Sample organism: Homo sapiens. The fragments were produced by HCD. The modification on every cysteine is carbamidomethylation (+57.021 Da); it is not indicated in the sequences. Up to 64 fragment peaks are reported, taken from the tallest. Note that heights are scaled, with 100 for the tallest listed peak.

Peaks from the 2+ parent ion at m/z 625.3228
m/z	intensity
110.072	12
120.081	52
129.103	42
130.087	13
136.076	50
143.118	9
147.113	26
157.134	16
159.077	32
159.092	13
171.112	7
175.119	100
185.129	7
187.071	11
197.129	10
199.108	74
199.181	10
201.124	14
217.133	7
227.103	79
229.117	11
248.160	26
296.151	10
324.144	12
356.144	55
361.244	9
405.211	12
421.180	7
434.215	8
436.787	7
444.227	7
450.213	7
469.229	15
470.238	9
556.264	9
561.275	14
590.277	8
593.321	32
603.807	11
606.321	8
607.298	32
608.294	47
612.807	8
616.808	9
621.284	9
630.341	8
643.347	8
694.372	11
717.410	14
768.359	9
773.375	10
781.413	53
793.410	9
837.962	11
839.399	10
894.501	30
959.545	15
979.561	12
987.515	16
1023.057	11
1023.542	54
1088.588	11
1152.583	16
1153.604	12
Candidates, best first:
#1 PEEISSM(ox)VLTK (almost certain)
Modifications: oxidation on M7 | Formula: C53H92N12O20S | Monoisotopic mass: 1248.6272 Da | Mass error: +3.1 ppm | Explained intensity: 46% | Bond coverage: 8 of 10 | Precursor neutral mass: 1248.631 Da | Residues whose order the peaks leave open: S6-V8
Peak annotations: y1-H2O+ at 129.103; y1-NH3+ at 130.087; y1+ at 147.113; a2+ at 199.108; b2+ at 227.103; y2+ at 248.160; b3+ at 356.144; y3+ at 361.244; b4+ at 469.229; b5+ at 556.264; prec-CH4SO++ at 593.321; prec-NH3++ at 616.808; y6+ at 694.372; y7-CH4SO+ at 717.410; y7+ at 781.413; y8+ at 894.501; y9-CH4SO+ at 959.545; y9+ at 1023.542; y10-CH4SO+ at 1088.588; y10+ at 1152.583